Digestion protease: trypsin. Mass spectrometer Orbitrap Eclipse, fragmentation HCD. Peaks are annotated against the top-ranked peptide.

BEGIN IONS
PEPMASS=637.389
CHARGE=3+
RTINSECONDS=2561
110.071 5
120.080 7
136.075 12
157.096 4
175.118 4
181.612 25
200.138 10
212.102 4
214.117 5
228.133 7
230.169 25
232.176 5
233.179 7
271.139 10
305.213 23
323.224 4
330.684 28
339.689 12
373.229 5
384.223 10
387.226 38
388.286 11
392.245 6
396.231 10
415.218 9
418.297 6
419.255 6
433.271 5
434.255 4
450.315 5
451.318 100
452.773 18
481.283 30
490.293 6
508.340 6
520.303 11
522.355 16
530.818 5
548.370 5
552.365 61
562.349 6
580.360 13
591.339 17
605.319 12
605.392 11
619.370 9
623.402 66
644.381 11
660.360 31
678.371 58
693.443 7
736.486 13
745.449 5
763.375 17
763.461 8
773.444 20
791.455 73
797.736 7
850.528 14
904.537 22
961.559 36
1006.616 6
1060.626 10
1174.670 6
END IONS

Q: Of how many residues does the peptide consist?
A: Its length is 13 residues.

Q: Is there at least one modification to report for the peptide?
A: Yes: a TMTpro tag on the N-terminus and a TMTpro tag on K13.

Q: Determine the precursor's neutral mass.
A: 1909.145 Da. Working: subtract the proton mass 1.00728 from the m/z, then multiply by 3.

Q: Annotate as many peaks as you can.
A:
157.096 → int. GV
200.138 → int. NL-CO
214.117 → int. VN
228.133 → int. NL
271.139 → int. GVN
305.213 → whole tag
384.223 → int. IGVN
392.245 → b1
451.318 → y1
520.303 → b2
552.365 → y2
591.339 → b3
605.392 → y3-H2O
623.402 → y3
660.360 → b4-H2O
678.371 → b4
736.486 → y4
763.461 → a5
773.444 → b5-H2O
791.455 → b5
850.528 → y5
904.537 → b6
961.559 → b7
1006.616 → y7
1060.626 → b8
1174.670 → b9

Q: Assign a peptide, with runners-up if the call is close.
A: (tmtpro)-SQASIIGVNLATK(tmtpro), confident, 99%

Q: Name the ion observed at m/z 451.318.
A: mz=451.318; ion=y1; description=the last residue (K), charge 1+

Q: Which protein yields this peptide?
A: Kinesin-like protein KIF20B (KIF20B, Q96Q89), residues 1712 to 1724.